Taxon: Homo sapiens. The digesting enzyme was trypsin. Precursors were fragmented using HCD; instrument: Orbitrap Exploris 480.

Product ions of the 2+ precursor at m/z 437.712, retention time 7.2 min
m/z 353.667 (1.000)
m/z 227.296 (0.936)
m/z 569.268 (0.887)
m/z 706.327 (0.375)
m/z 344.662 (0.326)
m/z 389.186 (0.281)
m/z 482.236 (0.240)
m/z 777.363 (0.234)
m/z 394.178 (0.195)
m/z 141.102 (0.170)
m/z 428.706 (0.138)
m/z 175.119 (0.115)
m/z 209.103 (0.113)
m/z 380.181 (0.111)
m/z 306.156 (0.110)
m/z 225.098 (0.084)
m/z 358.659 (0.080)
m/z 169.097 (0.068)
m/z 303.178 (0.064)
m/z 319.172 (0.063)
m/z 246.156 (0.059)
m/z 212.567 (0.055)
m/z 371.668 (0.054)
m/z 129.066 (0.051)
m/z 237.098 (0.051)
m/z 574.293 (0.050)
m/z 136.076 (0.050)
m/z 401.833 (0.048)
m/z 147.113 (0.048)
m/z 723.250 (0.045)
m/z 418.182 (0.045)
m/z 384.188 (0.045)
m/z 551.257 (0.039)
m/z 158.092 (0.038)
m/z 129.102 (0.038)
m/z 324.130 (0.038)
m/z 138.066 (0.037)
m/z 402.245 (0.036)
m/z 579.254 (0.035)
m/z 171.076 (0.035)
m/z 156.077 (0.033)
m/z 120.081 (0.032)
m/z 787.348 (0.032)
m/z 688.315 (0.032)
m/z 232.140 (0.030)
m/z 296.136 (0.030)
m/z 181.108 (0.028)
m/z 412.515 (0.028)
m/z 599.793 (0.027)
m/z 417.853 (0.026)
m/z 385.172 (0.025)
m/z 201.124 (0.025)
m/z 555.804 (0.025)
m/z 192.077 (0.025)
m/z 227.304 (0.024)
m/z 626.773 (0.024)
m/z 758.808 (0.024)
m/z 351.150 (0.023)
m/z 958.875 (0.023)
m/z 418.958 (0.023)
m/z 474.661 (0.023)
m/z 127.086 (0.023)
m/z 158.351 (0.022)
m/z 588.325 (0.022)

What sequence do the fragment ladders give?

For the precursor at m/z 437.712 in charge state 2+, the neutral mass is 873.409 Da.

y series, read from the C-terminus, starting from water plus a proton (19.018):
y1 175.119: +156.101 = R
y2 232.140: +57.021 = G
y3 319.172: +87.032 = S
y4 482.236: +163.064 = Y
y5 569.268: +87.032 = S
y6 706.327: +137.059 = H
y7 777.363: +71.036 = A
From: last y ion; to: whole peptide (MH+); difference: 97.05 = P

From a start of one proton (1.007), the b ions read from the N-terminal end:
b2 169.097: +168.090 = a mass that would fit A + P
b3 306.156: +137.059 = H

The sequence assigned to this spectrum is PAHSYSGR, and its computed mass is 873.409 Da.

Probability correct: 99%
Fragment matches: {"y1": 175.12, "y2": 232.14, "y3": 319.17, "y4": 482.24, "y5": 569.27, "y6": 706.33, "y6++": 353.67, "y7": 777.36, "y7++": 389.19, "b2": 169.10, "b3": 306.16, "y1-NH3": 158.09, "y5-H2O": 551.26, "y6-H2O": 688.32, "y6-H2O++": 344.66, "y7-H2O++": 380.18, "a2": 141.10, "parent-H2O++": 428.71, "internal AH-CO": 181.11, "internal AH": 209.10, "internal HS": 225.10, "internal AHS": 296.14, "imm(Y)": 136.08}